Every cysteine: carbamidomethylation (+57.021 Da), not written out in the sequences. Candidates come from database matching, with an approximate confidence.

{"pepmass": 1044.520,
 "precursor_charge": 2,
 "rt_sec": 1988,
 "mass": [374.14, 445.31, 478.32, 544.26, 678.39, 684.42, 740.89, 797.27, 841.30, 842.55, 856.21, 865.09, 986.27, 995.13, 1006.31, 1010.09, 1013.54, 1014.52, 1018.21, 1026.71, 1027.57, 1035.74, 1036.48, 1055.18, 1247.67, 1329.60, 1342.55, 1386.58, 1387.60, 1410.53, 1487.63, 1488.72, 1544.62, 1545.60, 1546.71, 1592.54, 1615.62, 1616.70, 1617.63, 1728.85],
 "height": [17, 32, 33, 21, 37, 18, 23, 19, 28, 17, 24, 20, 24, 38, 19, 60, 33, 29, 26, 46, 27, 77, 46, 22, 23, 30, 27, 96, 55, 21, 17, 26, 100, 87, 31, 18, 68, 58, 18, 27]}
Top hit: VPYIAGTGSNDTAYSIMLSK (very high, 99%)
Mods: none | Formula: C92H146N22O31S | Calculated monoisotopic mass: 2087.0245 Da | Intensity explained: 67% | Bond coverage: 11 of 19 | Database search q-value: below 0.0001 | Observed mass: 2087.025 Da | Residues whose order the peaks leave open: P2-Y3, S9-D11, T12-A13, S15-I16, M17-K20
Peak assignments: y4 478.32; y6 678.39; y7 841.30; y9 1013.54; y12 1329.60; y13 1386.58; y14 1487.63; y15 1544.62; y16 1615.62; y17 1728.85; y17 2+ 865.09; y19 2+ 995.13; b5 544.26; b13 1247.67; b14 1410.53; b7-H2O 684.42; a4 445.31; precursor-H2O 2+ 1035.74; precursor-NH3 2+ 1036.48; y13 iso1 1387.60; y15 iso1 1545.60; y16 iso1 1616.70

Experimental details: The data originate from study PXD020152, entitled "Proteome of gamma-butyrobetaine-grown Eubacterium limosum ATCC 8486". Species: Eubacterium limosum. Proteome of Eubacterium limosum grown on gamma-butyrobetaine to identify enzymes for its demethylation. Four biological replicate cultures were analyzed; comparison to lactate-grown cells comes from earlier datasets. Sample conditions: strain: ATCC 8486; genome: CP019962.1; material: cells; treatment: gamma-butyrobetaine as growth substrate; dose: 50 mM; medium: defined anaerobic low salt medium. The enzyme used for digestion was trypsin. Measurements were performed with Orbitrap Fusion as the instrument. Low-resolution MS/MS; allow 0.5 m/z on fragment masses.